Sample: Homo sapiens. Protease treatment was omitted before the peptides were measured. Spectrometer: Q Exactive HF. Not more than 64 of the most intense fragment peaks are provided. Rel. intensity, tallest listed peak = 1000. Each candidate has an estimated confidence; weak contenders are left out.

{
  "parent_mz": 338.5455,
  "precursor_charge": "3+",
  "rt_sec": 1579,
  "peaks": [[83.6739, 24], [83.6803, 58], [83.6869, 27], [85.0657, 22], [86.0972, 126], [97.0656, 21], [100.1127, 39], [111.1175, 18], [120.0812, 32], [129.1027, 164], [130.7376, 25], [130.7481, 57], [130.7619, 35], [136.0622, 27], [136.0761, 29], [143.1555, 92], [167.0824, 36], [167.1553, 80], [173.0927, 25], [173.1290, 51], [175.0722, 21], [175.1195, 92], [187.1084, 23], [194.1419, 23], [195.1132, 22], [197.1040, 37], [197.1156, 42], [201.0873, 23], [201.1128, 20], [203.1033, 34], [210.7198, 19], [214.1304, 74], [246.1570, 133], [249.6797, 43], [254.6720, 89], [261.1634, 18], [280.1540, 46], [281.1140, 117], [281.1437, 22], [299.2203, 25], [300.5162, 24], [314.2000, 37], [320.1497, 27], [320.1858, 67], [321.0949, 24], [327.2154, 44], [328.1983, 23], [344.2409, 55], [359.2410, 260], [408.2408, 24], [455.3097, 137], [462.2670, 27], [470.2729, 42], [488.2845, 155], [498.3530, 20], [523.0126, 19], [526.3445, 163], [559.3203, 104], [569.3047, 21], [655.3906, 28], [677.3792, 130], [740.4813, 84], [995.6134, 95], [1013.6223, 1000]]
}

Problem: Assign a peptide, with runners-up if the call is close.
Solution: GRLKAEIAR
How sure: very high
Alternative assignments: none close

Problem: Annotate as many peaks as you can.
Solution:
175.1195	y1
246.1570	y2
359.2410	y3
488.2845	y4
559.3203	y5
214.1304	b2
327.2154	b3
455.3097	b4
526.3445	b5
655.3906	b6
328.1983	b6²⁺
470.2729	y4-H2O
197.1040	b2-NH3
254.6720	b5-H2O²⁺
299.2203	a3
498.3530	a5
1013.6223	precursor
86.0972	imm(L/I)